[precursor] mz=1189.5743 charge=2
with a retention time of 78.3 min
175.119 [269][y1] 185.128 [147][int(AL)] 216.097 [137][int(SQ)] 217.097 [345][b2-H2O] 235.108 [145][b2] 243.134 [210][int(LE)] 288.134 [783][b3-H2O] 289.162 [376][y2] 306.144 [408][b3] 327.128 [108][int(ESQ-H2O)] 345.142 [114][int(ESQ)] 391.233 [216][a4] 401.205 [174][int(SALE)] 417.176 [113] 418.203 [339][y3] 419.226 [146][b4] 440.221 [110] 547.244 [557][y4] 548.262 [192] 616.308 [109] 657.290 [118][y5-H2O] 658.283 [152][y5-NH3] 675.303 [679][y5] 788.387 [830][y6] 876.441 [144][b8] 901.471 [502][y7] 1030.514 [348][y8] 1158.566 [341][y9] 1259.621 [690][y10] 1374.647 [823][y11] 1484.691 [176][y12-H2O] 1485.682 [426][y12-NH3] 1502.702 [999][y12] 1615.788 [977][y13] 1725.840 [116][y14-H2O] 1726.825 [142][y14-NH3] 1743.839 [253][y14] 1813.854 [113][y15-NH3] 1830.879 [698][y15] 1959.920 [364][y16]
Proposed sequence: FSALESQLQDTQELLQEENR (0.99)
Modifications: none
Mass error: -2.4 ppm
Backbone bonds with an ion: 18 of 19
Protein: Myosin-9 (MYH9, P35579)
Position in protein: 1303-1322
Observed mass: 2377.134 Da
Residues the ladder does not order: F1-S2

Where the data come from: The biological material was derived from Homo sapiens. Proteomic study of a single rheumatoid arthritis patient with inadequate response to DMARDs, sampled before and after 4 months of IL6 receptor inhibition with tocilizumab. Five leukocyte populations (CD14, CD4, CD8, CD19, CD56) were isolated by positive enrichment and profiled, with three replicate runs per population and time point. Sample details: clinical group: rheumatoid arthritis; material: CD56+ NK cells; treatment: tocilizumab; time: 4 months; method: LC-MS/MS Q Exactive. These are HCD spectra.